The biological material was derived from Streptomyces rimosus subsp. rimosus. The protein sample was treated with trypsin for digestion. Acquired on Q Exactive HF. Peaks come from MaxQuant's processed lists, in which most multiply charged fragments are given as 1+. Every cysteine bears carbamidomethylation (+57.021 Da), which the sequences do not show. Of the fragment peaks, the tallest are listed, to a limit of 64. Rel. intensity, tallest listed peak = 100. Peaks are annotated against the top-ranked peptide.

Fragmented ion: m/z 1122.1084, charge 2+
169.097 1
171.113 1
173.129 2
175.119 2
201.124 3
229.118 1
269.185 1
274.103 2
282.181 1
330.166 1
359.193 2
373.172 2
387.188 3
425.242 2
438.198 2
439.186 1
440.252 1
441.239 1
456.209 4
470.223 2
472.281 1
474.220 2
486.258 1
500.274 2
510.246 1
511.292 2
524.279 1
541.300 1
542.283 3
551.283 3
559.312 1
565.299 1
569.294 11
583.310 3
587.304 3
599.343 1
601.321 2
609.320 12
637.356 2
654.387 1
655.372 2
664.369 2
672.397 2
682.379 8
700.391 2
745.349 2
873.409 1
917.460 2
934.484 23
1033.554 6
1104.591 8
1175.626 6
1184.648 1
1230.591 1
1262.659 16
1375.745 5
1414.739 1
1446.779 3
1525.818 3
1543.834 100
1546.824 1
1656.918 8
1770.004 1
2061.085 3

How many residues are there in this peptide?
22 amino acid residues.

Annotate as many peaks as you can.
y1 +R = 175.119, y4 +FGM = 510.246, y5 +V = 609.320, y8 +PLD = 934.484, y9 +V = 1033.554, y10 +A = 1104.591, y11 +A = 1175.626, y12 +S = 1262.659, y13 +L = 1375.745, y14 +A = 1446.779, y15 +P = 1543.834, y16 +L = 1656.918, y17 +L = 1770.004, b2 +TV = 201.124, b4 +GT = 359.193, b5 +D = 474.220, b6 +L = 587.304, b7 +L = 700.391, y8-NH3 = 917.460, y15-H2O = 1525.818, b5-H2O = 456.209, b6-H2O = 569.294, b7-H2O = 682.379, a2 = 173.129, a6 = 559.312, a7 = 672.397, internal PA = 169.097, internal AV = 171.113, internal DL = 229.118, internal GTD = 274.103, internal LPA = 282.181, internal TDL = 330.166, internal VGTD = 373.172, internal GTDL = 387.188, internal VPLD = 425.242, internal PALSA = 440.252, internal PALSAA = 511.292

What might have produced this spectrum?
#1 TVGTDLLPALSAAVPLDVFGMR | 0.99

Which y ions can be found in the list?
y1, y4, y5, y8, y9, y10, y11, y12, y13, y14, y15, y16 and y17.

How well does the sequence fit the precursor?
m/z calculated: 1122.1088. Resulting error: -0.4 ppm.